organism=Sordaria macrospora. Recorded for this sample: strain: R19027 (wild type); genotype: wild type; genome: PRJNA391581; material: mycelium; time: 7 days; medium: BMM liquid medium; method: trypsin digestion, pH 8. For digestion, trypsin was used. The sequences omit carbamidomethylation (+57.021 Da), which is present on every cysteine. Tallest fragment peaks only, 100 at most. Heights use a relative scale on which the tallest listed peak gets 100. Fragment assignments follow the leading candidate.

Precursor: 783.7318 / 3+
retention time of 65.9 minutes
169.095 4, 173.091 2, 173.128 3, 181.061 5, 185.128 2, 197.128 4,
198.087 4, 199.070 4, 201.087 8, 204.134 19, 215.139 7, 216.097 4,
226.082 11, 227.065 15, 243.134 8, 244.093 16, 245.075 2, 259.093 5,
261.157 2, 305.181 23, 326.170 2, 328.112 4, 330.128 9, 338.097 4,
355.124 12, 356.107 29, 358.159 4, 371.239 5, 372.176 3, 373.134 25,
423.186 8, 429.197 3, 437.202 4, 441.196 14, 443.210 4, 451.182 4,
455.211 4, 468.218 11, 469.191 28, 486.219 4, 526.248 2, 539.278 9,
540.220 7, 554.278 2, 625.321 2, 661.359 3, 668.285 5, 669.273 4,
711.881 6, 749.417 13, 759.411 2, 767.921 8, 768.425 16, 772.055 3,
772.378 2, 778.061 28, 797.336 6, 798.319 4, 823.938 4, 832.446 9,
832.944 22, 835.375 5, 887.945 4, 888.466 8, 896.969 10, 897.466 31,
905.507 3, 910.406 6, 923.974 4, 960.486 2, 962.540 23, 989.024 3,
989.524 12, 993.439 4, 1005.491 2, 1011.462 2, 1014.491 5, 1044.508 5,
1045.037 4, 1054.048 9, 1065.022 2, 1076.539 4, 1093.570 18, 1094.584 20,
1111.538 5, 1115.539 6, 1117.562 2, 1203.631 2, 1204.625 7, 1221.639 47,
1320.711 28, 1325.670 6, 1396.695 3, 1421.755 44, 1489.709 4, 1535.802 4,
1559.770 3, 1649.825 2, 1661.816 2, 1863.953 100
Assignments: 204.134: y2 | 305.181: y3 | 539.278: y5 | 749.417: y7 | 962.540: y9 | 1093.570: y10 | 1221.639: y11 | 1320.711: y12 | 1421.755: y13 | 767.921: y14^2 | 832.446: y15^2 | 896.969: y16^2 | 1863.953: y17 | 989.024: y18^2 | 244.093: b2 | 373.134: b3 | 486.219: b4 | 1203.631: y11-H2O | 1204.625: y11-NH3 | 759.411: y14-NH3^2 | 823.938: y15-NH3^2 | 923.974: y17-NH3^2 | 1045.037: y19-NH3^2 | 226.082: b2-H2O | 227.065: b2-NH3 | 355.124: b3-H2O | 356.107: b3-NH3 | 469.191: b4-NH3 | 668.285: b6-H2O | 669.273: b6-NH3 | 797.336: b7-H2O | 798.319: b7-NH3 | 910.406: b8-H2O | 1011.462: b9-H2O | 1014.491: b18-NH3^2 | 1065.022: b19-NH3^2 | 216.097: a2 | 778.061: p-NH3^3 | 173.091: int(AE-CO) | 185.128: int(LA) | 197.128: int(LT-H2O) | 201.087: int(AE) | 215.139: int(LT) | 243.134: int(EL) | 245.075: int(DE) | 259.093: int(EE) | 330.128: int(AEE) | 358.159: int(DEL) | 372.176: int(EEL) | 429.197: int(DELA) | 443.210: int(ELAE)
Suggested sequence: QDELAEELTVQMGRPIAYTGK
Reliability: 99%
Next best: none
Modifications: none
Elemental formula: C101H165N27O35S
Calculated mass: 2348.1682 Da
Mass error: +2.3 ppm
Explained intensity: 69%
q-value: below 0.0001
Organism: Sordaria macrospora
Stretches of unproven order: Q1-D2, G13-R14, P15-I16, A17-Y18, G20-K21